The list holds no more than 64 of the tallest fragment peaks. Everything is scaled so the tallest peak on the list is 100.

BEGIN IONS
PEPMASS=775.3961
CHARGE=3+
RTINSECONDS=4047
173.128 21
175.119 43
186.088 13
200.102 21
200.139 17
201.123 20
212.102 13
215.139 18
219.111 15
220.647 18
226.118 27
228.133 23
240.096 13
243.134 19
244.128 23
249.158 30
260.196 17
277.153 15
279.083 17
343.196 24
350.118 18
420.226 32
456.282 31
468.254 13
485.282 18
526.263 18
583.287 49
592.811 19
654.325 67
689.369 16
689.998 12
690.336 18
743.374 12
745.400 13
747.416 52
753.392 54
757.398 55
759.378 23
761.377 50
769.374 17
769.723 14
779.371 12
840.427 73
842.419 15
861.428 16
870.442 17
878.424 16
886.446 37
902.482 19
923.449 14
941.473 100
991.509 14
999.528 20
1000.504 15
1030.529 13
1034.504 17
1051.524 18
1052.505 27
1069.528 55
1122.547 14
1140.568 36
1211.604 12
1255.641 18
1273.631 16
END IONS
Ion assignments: 260.196 -> y2 +IK, 420.226 -> y4 +GC, 583.287 -> y5 +Y, 654.325 -> y6 +A, 753.392 -> y7 +V, 840.427 -> y8 +S, 941.473 -> y9 +T, 1069.528 -> y10 +Q, 1140.568 -> y11 +A, 1211.604 -> y12 +A, 244.128 -> b2 +DK, 343.196 -> b3 +V, 456.282 -> b4 +L, 757.398 -> b7 +TAE, 886.446 -> b8 +E, 999.528 -> b9 +L, 592.811 -> b11^2+ +NA, 1255.641 -> b12 +A, 1051.524 -> y10-H2O, 1052.505 -> y10-NH3, 526.263 -> y10-H2O^2+, 1122.547 -> y11-H2O, 226.118 -> b2-H2O, 769.723 -> precursor-NH3^3+, 186.088 -> internal NA, 200.102 -> internal AQ, 200.139 -> internal LN-CO, 215.139 -> internal LT, 228.133 -> internal LN, 243.134 -> internal EL
Peptide matches:
1) DKVLTAEELNAAQTSVAYGCIK, probability 99%
Monoisotopic mass: 2323.1730 Da
Protein match: Arginine--tRNA ligase, cytoplasmic (RARS1, P54136)
Observed mass: 2323.166 Da
Residues the ladder does not order: D1-K2, T5-E7, G19-C20, I21-K22

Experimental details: Sample: Homo sapiens. Sample conditions: strain: HEK293; material: cell lysate; extract: GFP-Trap affinity pull-down. The sample was digested using trypsin. Data were collected with HCD fragmentation on Q Exactive HF-X.